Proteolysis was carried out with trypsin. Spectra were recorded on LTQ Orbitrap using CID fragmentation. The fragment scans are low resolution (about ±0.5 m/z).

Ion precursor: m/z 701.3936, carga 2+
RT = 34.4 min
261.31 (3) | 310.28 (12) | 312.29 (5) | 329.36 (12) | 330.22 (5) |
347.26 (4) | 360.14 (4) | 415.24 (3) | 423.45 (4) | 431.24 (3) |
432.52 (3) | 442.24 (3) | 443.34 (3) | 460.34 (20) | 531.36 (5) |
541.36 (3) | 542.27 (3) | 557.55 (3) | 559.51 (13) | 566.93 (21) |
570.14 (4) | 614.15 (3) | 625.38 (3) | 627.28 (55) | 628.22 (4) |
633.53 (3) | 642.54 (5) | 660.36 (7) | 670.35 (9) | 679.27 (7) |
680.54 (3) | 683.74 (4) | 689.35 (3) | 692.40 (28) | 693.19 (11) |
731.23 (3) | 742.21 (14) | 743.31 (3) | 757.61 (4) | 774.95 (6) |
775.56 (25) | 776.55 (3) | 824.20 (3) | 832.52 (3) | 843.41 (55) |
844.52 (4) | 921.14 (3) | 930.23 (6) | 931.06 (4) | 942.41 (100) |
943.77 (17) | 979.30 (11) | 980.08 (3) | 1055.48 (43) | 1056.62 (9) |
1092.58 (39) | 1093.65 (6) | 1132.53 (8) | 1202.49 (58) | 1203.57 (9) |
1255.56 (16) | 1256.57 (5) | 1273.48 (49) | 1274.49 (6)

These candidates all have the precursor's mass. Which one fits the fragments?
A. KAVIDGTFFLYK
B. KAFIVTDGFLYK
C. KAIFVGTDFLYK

Answer: B

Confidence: very strong
Annotation:
310.28,y(2)
329.36,b(3)-H2O
347.26,b(3)
442.24,b(4)-H2O
460.34,b(4)
531.36,a(5)
541.36,b(5)-H2O
559.51,b(5)
570.14,y(4)
627.28,y(5)
628.22,y(5) iso1
660.36,b(6)
692.40,prec-H2O^2
742.21,y(6)
743.31,y(6) iso1
775.56,b(7)
776.55,b(7) iso1
832.52,b(8)
843.41,y(7)
844.52,y(7) iso1
942.41,y(8)
979.30,b(9)
1055.48,y(9)
1056.62,y(9) iso1
1092.58,b(10)
1093.65,b(10) iso1
1202.49,y(10)
1203.57,y(10) iso1
1255.56,b(11)
1273.48,y(11)
1274.49,y(11) iso1